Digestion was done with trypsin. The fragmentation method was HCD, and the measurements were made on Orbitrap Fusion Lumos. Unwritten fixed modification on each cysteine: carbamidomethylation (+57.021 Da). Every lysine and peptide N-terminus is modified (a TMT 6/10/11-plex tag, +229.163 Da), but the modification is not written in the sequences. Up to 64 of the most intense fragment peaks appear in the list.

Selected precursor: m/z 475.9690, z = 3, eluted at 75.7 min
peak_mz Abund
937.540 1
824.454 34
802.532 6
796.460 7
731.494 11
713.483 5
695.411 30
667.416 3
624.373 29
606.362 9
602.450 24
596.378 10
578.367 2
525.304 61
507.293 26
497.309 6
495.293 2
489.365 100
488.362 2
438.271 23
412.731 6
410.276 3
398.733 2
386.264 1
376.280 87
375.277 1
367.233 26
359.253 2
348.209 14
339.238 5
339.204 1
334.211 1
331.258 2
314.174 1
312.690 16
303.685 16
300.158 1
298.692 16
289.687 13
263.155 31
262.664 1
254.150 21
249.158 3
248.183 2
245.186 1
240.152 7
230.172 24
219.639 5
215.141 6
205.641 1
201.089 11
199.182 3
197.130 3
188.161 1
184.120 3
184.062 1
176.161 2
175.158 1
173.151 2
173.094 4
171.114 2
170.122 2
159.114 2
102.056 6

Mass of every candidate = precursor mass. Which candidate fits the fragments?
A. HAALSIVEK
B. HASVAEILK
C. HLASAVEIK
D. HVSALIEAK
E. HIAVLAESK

B, i.e. HASVAEILK. Matched ions (b and y): 5 for A, 19 for B, 7 for C, 6 for D and 4 for E.

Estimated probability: 99%
Matched peaks: 376.28 = y1; 489.37 = y2; 245.19 = y2++; 602.45 = y3; 731.49 = y4; 802.53 = y5; 367.23 = b1; 184.12 = b1++; 438.27 = b2; 219.64 = b2++; 525.30 = b3; 263.16 = b3++; 624.37 = b4; 312.69 = b4++; 695.41 = b5; 348.21 = b5++; 824.45 = b6; 412.73 = b6++; 937.54 = b7; 359.25 = y1-NH3; 713.48 = y4-H2O; 507.29 = b3-H2O; 254.15 = b3-H2O++; 606.36 = b4-H2O; 303.69 = b4-H2O++; 339.20 = b5-H2O++; 339.24 = a1; 410.28 = a2; 497.31 = a3; 596.38 = a4; 667.42 = a5; 796.46 = a6; 171.11 = internal VA; 173.09 = internal AE-CO; 201.09 = internal AE; 300.16 = internal VAE; 314.17 = internal AEI; 102.06 = imm. E; 230.17 = cleaved tag